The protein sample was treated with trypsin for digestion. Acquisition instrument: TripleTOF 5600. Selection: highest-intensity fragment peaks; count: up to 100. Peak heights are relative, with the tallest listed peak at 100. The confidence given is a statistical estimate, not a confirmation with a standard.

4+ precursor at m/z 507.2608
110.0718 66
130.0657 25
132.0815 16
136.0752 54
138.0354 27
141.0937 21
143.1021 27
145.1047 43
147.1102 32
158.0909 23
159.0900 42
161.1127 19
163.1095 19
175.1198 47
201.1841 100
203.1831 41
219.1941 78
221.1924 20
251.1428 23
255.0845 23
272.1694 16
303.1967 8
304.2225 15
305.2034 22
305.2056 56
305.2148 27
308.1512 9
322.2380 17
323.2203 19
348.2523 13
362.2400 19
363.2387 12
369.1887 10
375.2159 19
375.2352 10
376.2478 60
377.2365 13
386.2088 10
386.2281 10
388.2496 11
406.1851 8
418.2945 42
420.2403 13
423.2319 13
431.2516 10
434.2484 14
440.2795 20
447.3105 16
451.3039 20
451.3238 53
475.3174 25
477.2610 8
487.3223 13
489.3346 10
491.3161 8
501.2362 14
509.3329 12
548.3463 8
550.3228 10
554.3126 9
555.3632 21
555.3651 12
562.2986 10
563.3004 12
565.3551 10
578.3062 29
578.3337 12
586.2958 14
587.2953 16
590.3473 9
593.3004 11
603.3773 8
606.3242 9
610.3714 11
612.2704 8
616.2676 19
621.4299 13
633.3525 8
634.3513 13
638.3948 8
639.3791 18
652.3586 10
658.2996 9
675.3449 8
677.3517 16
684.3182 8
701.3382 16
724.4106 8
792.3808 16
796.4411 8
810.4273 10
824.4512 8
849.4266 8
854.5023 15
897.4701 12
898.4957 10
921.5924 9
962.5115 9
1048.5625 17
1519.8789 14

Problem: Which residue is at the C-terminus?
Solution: Arginine, i.e. R.

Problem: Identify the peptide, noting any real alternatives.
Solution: [+304.2054]-AWDDWK[+304.2054]DDNPR (99%)

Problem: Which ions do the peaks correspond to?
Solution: y1 +R (175.1198), y2 +P (272.1694), y3 +N (386.2088), y4 +D (501.2362), y5 +D (616.2676), y6 +K[+304.2054] (1048.5625), y8(2+) +DW (675.3449), b1 +[+304.2054]-A (376.2478), b3 +WD (677.3517), b4 +D (792.3808), y1-17 (158.0909), y3-17 (369.1887), a1 (348.2523), imm. W (159.0900)